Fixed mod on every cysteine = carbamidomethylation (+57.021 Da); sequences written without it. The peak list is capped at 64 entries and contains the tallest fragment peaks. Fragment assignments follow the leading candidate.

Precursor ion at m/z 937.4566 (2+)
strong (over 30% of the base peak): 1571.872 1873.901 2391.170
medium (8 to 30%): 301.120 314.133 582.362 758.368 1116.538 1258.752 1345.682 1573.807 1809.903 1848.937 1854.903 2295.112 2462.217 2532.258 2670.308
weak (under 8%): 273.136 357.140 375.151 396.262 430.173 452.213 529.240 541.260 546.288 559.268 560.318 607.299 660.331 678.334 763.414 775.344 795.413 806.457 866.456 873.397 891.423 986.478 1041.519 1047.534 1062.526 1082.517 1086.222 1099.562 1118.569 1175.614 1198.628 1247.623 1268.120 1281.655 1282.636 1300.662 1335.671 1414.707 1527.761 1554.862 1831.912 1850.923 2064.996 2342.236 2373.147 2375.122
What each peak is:
273.136,a2
430.173,b3
529.240,b4
546.288,y4
607.299,b10^2+
758.368,y6
775.344,b6
873.397,y7
986.478,y8
1099.562,y9
1116.538,b9
1198.628,y10
1873.901,p
Likeliest peptide: HYEVM[Oxidation]VILDPDLEER - 99%
Mods: oxidation on M5 | Chemical formula: C82H128N20O28S | Calculated mass: 1872.8928 Da | Error: +3.1 ppm | Precursor neutral mass: 1872.899 Da

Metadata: Derived from Streptomyces rimosus subsp. rimosus. Sample conditions: material: cells. The proteins underwent trypsin digestion. Analysis was carried out on Q Exactive HF. The software merged each recognised isotope cluster into one peak at charge 1.